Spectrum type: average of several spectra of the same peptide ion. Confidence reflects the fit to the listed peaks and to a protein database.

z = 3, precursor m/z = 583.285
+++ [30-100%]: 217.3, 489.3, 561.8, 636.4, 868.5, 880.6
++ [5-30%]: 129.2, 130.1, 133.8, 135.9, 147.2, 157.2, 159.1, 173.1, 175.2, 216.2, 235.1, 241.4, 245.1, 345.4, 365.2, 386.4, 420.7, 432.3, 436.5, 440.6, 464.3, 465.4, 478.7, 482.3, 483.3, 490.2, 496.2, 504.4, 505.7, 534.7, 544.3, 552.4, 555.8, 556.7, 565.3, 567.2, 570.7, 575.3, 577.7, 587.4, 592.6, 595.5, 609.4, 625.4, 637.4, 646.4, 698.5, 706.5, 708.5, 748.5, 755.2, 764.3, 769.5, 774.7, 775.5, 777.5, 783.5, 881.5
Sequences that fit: {"VAGHVMLC(+57.02)PFFGGAER": "99%"}
Modifications: carbamidomethylation on C8 | Formula: C78H118N22O20S2 | Calculated monoisotopic mass: 1746.8334 Da | Bond coverage: 9 of 15
Peak identities:
y(1)-H2O+: 157.2
y(1)+: 175.2
y(4)+: 432.3
b(5)+: 464.3
y(5)+: 489.3
y(5)+ M+1: 490.2
b(6)+: 595.5
y(6)+: 636.4
y(6)+ M+1: 637.4
b(7)+: 708.5
y(7)+: 783.5
b(8)+: 868.5
y(8)+: 880.6
y(8)+ M+1: 881.5

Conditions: The sample was prepared from Zea mays. Which fragmentation method? HCD. Expect fragment mass errors of up to 0.5 m/z.